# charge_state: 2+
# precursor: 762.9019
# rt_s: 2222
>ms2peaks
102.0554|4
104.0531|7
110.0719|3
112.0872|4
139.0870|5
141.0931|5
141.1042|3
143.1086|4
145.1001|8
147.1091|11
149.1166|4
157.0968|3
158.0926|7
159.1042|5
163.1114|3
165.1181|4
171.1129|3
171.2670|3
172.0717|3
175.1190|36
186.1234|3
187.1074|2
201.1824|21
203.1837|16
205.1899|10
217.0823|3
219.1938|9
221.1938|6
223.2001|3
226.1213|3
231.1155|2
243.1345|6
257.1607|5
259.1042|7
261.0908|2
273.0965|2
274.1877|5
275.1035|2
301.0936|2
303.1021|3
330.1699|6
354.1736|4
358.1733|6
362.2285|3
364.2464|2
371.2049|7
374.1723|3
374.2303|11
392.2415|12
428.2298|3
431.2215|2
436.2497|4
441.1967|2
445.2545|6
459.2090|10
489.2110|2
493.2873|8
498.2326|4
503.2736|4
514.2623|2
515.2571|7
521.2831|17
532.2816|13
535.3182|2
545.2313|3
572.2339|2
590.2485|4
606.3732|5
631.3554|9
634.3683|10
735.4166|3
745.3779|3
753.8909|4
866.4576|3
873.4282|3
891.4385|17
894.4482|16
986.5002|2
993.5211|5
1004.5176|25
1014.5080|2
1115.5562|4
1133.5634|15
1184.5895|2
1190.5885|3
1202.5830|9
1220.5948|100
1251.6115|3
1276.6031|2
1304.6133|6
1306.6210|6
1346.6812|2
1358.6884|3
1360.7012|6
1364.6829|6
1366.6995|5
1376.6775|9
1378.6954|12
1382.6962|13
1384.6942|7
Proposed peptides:
1. (+304.21)-SELEMVSGNVR	99%
Monoisotopic mass: 1523.7920 Da
Explained intensity: 41%
Bonds covered: 8 of 10
Order not shown by the fragments: E4-M5, G8-N9
Interpreted peaks:
175.12: y1
1004.52: y9
891.44: y8
521.28: b2
894.45: b5
1133.56: y10
532.28: y5
392.24: b1
634.37: b3
631.36: y6
493.29: a2
158.09: y1-NH3
515.26: y5-NH3
259.10: internal SGN
371.20: y3-NH3
104.05: M immonium
445.25: y4
358.17: internal VSGN
993.52: b6
274.19: y2
257.16: y2-NH3
606.37: a3
102.06: E immonium
112.09: R-NH3 immonium
503.27: b2-H2O
1115.56: y10-H2O
753.89: prec-H2O²⁺
428.23: y4-NH3
374.17: internal LEM
1251.61: b9
745.38: y7-NH3
873.43: y8-H2O
866.46: a5
986.50: y9-H2O
364.25: a1

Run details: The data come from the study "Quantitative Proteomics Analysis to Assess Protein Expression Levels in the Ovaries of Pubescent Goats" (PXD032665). The sample was taken from Capra hircus. Conditions of this sample: strain: Anhui white goat; material: ovary; itraq mix: prepubertal and pubertal ovaries. The digestion used trypsin. Instrument used: Q Exactive HF.